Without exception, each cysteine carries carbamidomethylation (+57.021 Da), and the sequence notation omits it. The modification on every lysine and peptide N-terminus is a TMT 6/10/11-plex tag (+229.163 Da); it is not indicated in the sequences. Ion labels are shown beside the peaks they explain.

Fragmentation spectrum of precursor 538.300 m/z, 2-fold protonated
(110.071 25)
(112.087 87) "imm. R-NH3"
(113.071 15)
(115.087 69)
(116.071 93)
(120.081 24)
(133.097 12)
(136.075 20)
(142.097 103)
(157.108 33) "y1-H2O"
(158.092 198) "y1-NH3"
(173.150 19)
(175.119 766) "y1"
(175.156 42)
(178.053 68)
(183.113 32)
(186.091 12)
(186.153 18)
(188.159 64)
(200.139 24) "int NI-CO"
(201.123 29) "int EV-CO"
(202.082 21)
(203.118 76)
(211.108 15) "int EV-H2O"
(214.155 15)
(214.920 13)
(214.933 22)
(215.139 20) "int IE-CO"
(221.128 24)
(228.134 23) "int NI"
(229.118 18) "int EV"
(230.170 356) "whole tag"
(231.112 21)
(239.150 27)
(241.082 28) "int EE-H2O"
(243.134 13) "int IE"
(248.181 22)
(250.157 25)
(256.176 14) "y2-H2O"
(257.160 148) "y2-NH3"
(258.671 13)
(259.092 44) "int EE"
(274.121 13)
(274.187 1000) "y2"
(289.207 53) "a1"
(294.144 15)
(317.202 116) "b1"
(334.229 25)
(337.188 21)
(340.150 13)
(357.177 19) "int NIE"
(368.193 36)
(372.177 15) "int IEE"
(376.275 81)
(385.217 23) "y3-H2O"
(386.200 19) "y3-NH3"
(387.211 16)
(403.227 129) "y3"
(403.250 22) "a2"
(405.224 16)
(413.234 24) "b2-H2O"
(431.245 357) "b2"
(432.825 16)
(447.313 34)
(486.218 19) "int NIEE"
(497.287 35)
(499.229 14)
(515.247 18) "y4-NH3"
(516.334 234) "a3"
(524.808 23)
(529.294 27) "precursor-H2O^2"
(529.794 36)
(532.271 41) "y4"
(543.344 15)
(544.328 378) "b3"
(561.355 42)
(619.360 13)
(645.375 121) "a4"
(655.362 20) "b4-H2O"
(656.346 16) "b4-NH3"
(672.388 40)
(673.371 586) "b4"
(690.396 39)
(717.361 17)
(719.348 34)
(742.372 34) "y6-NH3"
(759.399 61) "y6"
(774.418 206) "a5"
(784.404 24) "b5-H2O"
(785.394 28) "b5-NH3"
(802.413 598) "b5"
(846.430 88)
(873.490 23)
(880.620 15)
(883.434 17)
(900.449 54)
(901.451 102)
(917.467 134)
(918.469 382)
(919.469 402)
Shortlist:
#1 SNIEEVR, probability 99%
Modified residues: only the fixed ones; Molecular formula: C42[13C]4H79N12[15N]O16; Theoretical neutral mass: 1074.5872 Da; Backbone bonds with an ion: 6 of 6; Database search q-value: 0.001

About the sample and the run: Proteins were cut into peptides with trypsin.